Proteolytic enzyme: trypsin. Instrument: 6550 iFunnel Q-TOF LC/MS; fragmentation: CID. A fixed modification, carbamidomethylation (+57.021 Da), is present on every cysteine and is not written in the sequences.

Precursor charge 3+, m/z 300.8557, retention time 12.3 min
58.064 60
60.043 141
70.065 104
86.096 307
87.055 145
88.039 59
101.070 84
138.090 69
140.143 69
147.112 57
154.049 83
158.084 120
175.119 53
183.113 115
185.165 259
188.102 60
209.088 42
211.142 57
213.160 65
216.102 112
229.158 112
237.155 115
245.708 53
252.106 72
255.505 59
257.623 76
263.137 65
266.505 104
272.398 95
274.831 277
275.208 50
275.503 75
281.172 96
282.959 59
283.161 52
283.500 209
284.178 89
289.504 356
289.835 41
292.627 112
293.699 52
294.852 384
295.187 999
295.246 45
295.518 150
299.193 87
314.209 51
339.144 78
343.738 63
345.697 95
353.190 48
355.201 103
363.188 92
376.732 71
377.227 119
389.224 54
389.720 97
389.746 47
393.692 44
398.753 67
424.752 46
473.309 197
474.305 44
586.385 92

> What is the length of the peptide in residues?
8 residues long.

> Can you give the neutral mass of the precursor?
Using (m/z − 1.00728) × 3, the mass is 899.545 Da.

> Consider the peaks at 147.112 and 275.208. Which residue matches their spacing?
That is a gap of 128.096, so it matches lysine (K) (residue mass 128.095).

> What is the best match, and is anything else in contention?
NTVIPTKK, probability 0.90

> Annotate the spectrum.
y(1)+ +K = 147.112, y(2)+ +K = 275.208, y(4)+ +PT = 473.309, y(4)++ = 237.155, y(5)+ +I = 586.385, y(5)++ = 293.699, y(6)+++ +V = 229.158, a(1)+ = 87.055, a(2)+ = 188.102, precursor-H2O+++ = 294.852, internal TVI = 314.209, immonium P = 70.065, immonium L/I = 86.096